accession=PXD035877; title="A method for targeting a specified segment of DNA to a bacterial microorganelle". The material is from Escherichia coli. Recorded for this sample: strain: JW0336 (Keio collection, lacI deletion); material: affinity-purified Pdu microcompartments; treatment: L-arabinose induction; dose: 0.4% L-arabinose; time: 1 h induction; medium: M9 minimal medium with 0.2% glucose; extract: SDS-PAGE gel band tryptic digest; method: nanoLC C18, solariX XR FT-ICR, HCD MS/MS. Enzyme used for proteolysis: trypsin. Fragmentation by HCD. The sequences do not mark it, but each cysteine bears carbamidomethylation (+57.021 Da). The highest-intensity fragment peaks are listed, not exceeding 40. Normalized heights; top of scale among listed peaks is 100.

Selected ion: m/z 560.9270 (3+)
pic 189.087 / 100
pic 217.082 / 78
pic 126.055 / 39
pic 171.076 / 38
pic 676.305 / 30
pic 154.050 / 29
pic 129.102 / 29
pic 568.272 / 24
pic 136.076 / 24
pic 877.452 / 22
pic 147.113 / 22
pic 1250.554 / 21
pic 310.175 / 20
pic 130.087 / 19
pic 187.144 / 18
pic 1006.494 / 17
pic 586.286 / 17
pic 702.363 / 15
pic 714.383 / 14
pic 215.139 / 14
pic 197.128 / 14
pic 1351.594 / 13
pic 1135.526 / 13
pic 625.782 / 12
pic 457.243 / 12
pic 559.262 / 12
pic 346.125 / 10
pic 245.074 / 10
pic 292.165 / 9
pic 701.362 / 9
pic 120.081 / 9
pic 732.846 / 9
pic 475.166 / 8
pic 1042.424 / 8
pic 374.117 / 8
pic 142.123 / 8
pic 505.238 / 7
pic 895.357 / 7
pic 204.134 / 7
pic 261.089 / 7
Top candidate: SEITDEEYKEFYK
Certainty: 99%
PTMs: none; Elemental formula: C76H109N15O28; Monoisotopic mass: 1679.7566 Da; Bonds covered: 11 of 12; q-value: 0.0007; Organism: Escherichia coli
Ions assigned: {"y1 +K": 147.113, "y2 +Y": 310.175, "y3 +F": 457.243, "y4 +E": 586.286, "y5 +K": 714.383, "y6 +Y": 877.452, "y7 +E": 1006.494, "y8 +E": 1135.526, "y8++": 568.272, "y9 +D": 1250.554, "y9++": 625.782, "y10 +T": 1351.594, "y10++": 676.305, "y11++ +I": 732.846, "b2 +SE": 217.082, "y1-H2O": 129.102, "y1-NH3": 130.087, "y2-H2O": 292.165, "y8-H2O++": 559.262, "a2": 189.087, "int(IT-CO)": 187.144, "int(IT-H2O)": 197.128, "int(IT)": 215.139, "int(DE)": 245.074, "int(TDE)": 346.125, "int(DEE)": 374.117, "int(TDEE)": 475.166, "imm. F": 120.081, "imm. Y": 136.076}